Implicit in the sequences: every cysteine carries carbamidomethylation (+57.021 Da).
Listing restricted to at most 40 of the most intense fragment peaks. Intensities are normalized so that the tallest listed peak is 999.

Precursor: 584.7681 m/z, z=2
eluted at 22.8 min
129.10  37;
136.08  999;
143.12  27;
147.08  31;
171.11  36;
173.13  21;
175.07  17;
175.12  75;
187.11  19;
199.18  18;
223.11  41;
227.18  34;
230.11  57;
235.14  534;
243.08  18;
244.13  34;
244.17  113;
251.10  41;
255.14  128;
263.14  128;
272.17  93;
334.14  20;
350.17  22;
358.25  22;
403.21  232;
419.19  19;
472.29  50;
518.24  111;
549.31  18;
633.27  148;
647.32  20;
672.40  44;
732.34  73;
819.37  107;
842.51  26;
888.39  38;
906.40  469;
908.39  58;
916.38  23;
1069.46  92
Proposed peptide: VYSSVDDMPR (0.99)
PTMs: none; Elemental formula: C49H77N13O18S; Calculated monoisotopic mass: 1167.5230 Da; Precursor error: -1.2 ppm; Matched intensity: 84%; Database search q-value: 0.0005; Measured neutral mass: 1167.522 Da; Order not fixed by the main ion series: none
Fragment ions: {"immonium Y": 136.08, "internal-SS-CO": 147.08, "internal-SS": 175.07, "y1": 175.12, "internal-SV": 187.11, "internal-YS-CO": 223.11, "a2": 235.14, "internal-YS": 251.10, "y2-NH3": 255.14, "b2": 263.14, "y2": 272.17, "b3": 350.17, "y3": 403.21, "b4-H2O": 419.19, "y4": 518.24, "y5": 633.27, "y6": 732.34, "y7": 819.37, "y8-H2O": 888.39, "y8": 906.40, "y9": 1069.46}

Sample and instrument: Protease used: trypsin. MS2 spectra: HCD, acquired on Q Exactive HF.